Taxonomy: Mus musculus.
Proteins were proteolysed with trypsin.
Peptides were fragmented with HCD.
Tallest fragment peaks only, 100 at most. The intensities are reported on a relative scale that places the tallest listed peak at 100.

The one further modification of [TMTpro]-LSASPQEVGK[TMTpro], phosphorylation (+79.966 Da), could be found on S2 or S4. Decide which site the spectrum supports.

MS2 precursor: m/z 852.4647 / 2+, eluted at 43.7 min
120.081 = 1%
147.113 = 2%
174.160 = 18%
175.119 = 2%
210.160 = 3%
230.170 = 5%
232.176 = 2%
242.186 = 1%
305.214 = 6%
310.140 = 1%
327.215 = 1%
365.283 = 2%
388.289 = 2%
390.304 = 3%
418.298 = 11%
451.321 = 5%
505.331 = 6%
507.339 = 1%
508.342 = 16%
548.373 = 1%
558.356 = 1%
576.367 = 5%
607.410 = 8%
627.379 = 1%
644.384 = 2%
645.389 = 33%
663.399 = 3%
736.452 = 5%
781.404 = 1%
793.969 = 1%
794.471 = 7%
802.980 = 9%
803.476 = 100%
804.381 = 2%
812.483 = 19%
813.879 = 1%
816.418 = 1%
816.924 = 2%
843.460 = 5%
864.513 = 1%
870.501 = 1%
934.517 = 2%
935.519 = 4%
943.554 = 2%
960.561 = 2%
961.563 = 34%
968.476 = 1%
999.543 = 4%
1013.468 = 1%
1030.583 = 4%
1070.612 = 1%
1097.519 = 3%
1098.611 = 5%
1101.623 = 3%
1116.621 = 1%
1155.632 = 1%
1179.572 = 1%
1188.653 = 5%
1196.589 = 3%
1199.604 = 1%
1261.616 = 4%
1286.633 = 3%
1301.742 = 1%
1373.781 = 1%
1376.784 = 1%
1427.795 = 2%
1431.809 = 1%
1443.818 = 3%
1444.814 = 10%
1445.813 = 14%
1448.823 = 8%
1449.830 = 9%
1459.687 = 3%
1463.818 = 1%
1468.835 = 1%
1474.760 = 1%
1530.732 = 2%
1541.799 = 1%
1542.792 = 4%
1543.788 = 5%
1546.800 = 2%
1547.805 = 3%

Ion(s) b(2) at 505.331, b(3) at 576.367 and y(8) at 1199.604: match for S4, no match for S2. Assigned site S4: [TMTpro]-LSAS[Phospho]PQEVGK[TMTpro].

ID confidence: confident
Fragment annotation: intact tag = 305.21, a(1) = 390.30, b(1) = 418.30, y(1) = 451.32, b(2) = 505.33, y(2) = 508.34, a(3) = 548.37, b(3)-H2O = 558.36, b(3) = 576.37, y(3) = 607.41, b(4)-H3PO4 = 645.39, y(4) = 736.45, precursor-H3PO4²⁺ = 803.48, precursor-H2O²⁺ = 843.46, y(5) = 864.51, b(6)-H3PO4 = 870.50, y(6)-H2O = 943.55, y(6) = 961.56, b(6) = 968.48, b(7)-H3PO4 = 999.54, y(7)-H3PO4 = 1030.58, b(7) = 1097.52, b(8)-H3PO4 = 1098.61, y(8)-H3PO4 = 1101.62, b(9)-H3PO4 = 1155.63, b(8)-NH3 = 1179.57, y(9)-H3PO4 = 1188.65, b(8) = 1196.59, y(8) = 1199.60, y(9) = 1286.63